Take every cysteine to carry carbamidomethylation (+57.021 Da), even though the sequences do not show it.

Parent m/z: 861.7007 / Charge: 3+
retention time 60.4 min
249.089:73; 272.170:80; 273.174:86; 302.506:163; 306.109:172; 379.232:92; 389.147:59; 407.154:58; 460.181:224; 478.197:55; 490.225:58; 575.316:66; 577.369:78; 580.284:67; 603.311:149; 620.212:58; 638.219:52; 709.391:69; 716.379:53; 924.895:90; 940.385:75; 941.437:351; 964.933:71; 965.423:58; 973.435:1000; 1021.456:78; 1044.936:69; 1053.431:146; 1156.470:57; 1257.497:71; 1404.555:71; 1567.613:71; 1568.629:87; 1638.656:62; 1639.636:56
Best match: TGM(ox)TACPPLAYFTSEDGHYSM(ox)SK - 99%
Modifications: oxidation on M3 and oxidation on M21 | Formula: C110H163N27O39S3 | Precursor mass error: +1.5 ppm | Matched intensity: 66% | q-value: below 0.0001 | Protein match: Glutamate decarboxylase (A0A7M7G2G6) | Residues: 210-232 | Protein's organism: Nasonia vitripennis | Measured neutral mass: 2582.080 Da | Residues whose order the peaks leave open: T1-M3, P8-L9, S14-E15, D16-K23
What each peak is: 940.385 = y8, 1156.470 = y10, 1257.497 = y11, 1404.555 = y12, 1567.613 = y13, 1638.656 = y14, 924.895 = y16++, 973.435 = y17++, 1053.431 = y18++, 306.109 = b3, 407.154 = b4, 478.197 = b5, 638.219 = b6, 964.933 = y17-NH3++, 1044.936 = y18-NH3++, 389.147 = b4-H2O, 460.181 = b5-H2O, 620.212 = b6-H2O, 249.089 = internal M(ox)T, 379.232 = internal PPLA, 1568.629 = y13 iso1

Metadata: Organism: Nasonia vitripennis. For digestion, trypsin was used. The mass spectrometer used for acquisition was Q Exactive HF.